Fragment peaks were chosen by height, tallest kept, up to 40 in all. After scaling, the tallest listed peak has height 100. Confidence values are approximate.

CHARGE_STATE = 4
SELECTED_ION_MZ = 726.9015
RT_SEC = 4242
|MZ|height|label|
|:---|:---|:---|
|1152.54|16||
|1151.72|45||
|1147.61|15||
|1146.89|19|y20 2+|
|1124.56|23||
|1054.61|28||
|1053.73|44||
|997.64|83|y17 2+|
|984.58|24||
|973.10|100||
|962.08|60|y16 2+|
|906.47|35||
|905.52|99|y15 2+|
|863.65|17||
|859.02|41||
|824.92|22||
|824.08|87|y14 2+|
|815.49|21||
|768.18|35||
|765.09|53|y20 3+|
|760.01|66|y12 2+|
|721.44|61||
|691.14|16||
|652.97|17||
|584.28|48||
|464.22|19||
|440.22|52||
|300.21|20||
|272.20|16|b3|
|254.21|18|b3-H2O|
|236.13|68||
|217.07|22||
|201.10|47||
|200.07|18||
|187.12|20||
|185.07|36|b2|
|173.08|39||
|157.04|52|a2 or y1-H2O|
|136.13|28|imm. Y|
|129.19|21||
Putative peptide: AISIVENALAIYGAPIYVRHEVVHNR (prob. 90%)
Mods: none | Cleavages seen: 8 of 25 | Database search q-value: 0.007 | Observed mass: 2903.577 Da | Order not fixed by the main ion series: A1-I2, I4-E6, N7-L9, G13-A14, P15-R26

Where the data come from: Digestion enzyme: trypsin. Mass spectrometer: Orbitrap Fusion. Fragmentation method: HCD. Fragment tolerance: 0.5 m/z.